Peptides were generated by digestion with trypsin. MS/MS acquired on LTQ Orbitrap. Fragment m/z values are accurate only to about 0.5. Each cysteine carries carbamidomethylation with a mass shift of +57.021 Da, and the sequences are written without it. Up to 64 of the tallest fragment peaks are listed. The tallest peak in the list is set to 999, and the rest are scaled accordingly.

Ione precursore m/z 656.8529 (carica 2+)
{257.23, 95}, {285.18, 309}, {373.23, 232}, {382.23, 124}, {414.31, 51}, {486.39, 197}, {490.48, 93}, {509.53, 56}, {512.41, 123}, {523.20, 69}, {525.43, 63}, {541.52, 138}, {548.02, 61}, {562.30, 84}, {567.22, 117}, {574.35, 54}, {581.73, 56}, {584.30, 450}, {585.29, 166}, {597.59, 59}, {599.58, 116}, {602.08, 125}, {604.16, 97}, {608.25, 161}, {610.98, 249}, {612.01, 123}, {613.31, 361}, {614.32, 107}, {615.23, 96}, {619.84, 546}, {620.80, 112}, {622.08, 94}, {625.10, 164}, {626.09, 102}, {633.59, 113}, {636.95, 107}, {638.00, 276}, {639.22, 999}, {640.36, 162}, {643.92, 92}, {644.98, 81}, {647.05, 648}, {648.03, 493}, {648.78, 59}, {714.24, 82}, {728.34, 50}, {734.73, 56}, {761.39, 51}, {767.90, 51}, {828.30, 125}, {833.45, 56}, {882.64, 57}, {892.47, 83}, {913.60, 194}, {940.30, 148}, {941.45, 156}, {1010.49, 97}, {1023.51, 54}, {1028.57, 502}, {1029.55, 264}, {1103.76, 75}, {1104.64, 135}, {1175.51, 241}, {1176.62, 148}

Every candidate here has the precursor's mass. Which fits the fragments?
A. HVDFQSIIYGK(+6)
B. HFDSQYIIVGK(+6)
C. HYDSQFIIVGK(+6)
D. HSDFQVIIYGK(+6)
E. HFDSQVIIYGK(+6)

Candidate E, HFDSQVIIYGK(+6). Looking at matched b and y ions, we get 8 for A, 6 for B, 2 for C, 9 for D and 12 for E.

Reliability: 99%
Fragment annotation:
1028.57 → y9+
285.18 → b2+
1029.55 → y9+ 13C
1175.51 → y10+
373.23 → y3+
486.39 → y4+
913.60 → y8+
1176.62 → y10+ 13C
382.23 → b3-H2O+
257.23 → a2+
714.24 → b6+
1103.76 → b9+